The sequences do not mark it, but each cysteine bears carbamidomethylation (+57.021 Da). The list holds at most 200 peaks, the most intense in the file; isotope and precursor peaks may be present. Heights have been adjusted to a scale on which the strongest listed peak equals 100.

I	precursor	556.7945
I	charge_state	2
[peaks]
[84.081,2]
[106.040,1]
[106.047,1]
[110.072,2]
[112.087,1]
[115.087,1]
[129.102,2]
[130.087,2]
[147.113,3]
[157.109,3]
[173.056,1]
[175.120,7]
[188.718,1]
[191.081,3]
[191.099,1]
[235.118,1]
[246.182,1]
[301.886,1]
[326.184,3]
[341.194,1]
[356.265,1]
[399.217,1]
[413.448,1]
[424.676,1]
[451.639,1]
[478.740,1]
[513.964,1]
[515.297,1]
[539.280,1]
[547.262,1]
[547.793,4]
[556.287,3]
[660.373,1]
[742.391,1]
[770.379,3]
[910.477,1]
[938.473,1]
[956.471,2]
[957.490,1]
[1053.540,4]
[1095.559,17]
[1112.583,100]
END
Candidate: RPSQETAPAR (prob. 90%)
Formula: C45H77N17O16 | Precursor mass error: +0.9 ppm | Intensity explained: 71% | Cleavages seen: 5 of 9 | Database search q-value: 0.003 | Species: Streptomyces rimosus | Stretches of unproven order: P2-S3, Q4-E5, T6-A7, P8-A9
Assignments: immonium R-17 at 112.087 | y1-18 at 157.109 | y1 at 175.120 | y3-17 at 326.184 | b3 at 341.194 | y9^2 at 478.740 | y5 at 515.297 | prec-18^2 at 547.793 | b7 at 770.379 | a9 at 910.477 | b9 at 938.473 | y9 at 956.471 | prec at 1112.583

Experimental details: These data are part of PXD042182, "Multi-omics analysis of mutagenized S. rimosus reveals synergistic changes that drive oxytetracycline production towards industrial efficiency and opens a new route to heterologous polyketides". Sample source (organism): Streptomyces rimosus subsp. rimosus. The sample: material: cells. The digest was prepared with trypsin. The instrument in this experiment was Q Exactive HF. Multiply charged fragments may be listed at their singly charged m/z, since the data were charge-deconvoluted.